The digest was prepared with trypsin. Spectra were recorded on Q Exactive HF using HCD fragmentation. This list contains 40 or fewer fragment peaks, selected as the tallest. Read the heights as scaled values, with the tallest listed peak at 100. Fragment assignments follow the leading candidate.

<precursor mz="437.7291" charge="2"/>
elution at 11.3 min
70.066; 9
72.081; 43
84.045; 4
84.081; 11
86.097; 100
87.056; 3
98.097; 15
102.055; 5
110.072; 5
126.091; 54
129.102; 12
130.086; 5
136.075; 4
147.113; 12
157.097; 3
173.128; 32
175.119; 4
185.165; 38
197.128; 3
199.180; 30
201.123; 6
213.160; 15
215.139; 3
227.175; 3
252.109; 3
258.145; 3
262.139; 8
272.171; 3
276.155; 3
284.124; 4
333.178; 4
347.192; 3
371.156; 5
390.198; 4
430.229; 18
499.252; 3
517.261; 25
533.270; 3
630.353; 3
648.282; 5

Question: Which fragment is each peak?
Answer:
147.11 y1
276.16 y2
390.20 y3
648.28 y5
227.18 b2
129.10 y1-H2O
130.09 y1-NH3
258.15 y2-H2O
199.18 a2
84.05 imm E-H2O
84.08 imm K-NH3
86.10 imm L/I
87.06 imm N
102.06 imm E

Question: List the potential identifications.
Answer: LIEENEK (0.95)

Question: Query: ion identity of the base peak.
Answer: m/z 86.097 is imm L/I: the immonium ion of leucine or isoleucine.

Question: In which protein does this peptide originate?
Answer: Neural cell adhesion molecule 2 (NCAM2, O15394), residues 250 to 256; the same sequence is also encoded elsewhere (other genes: 1).

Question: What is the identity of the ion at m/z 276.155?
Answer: m/z 276.155 is due to y2, that is, the last 2 residues (EK), charge 1+.